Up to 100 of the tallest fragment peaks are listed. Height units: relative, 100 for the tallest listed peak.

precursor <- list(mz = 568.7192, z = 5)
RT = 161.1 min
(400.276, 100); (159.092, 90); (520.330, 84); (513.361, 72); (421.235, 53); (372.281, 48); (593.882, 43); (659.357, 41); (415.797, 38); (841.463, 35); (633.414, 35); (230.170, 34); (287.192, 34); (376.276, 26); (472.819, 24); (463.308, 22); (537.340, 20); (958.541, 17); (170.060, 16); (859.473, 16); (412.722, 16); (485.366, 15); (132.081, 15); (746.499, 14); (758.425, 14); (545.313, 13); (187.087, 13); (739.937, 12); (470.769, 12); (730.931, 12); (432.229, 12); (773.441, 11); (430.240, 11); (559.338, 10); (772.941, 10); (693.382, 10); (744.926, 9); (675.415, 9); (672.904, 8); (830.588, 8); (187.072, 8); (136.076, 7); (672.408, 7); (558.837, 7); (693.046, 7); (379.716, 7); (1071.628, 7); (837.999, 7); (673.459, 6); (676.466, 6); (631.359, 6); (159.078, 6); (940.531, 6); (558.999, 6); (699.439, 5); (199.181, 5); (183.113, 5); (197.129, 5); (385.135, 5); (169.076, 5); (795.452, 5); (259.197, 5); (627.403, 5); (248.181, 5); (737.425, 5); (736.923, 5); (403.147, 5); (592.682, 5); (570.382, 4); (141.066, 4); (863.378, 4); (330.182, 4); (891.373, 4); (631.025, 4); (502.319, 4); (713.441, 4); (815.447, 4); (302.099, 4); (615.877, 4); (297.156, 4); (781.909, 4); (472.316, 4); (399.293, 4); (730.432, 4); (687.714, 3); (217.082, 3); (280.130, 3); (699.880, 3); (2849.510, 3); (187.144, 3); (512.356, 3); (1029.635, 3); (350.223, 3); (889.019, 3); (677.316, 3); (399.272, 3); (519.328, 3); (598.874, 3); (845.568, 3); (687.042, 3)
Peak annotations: 376.276 is y1 +K(tmt), 830.588 is y3 +PK(tmt), 415.797 is y3²⁺, 472.819 is y4²⁺ +N, 537.340 is y5²⁺ +E, 593.882 is y6²⁺ +L, 675.415 is y7²⁺ +Y, 739.937 is y8²⁺ +E, 287.192 is b1 +(tmt)-G, 400.276 is b2 +I, 513.361 is b3 +I, 699.439 is b4 +W, 730.931 is y8-H2O²⁺, 259.197 is a1, 372.281 is a2, 485.366 is a3, 159.078 is int GE-CO, 187.072 is int GE, 217.082 is int DT, 302.099 is int GED, 403.147 is int GEDT, 136.076 is imm Y, 159.092 is imm W, 230.170 is whole tag
Candidate sequences:
* (tmt)-GIIWGEDTLM(ox)EYLENPK(tmt)K(tmt), high, 90%
Chemical formula: C121[13C]12H210N25[15N]3O37S; Monoisotopic mass: 2838.5446 Da; Share of listed intensity explained: 46%; Bond coverage: 11 of 17; Protein's organism: Homo sapiens

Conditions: Derived from Homo sapiens. Sample details: material: lung tissue; clinical group: never-smoker lung adenocarcinoma without EGFR or ALK alteration; extract: tryptic peptides, high-pH reversed-phase fraction, global proteome; fraction: 13. Proteins were proteolysed with trypsin. Instrument and fragmentation method: Q Exactive, HCD.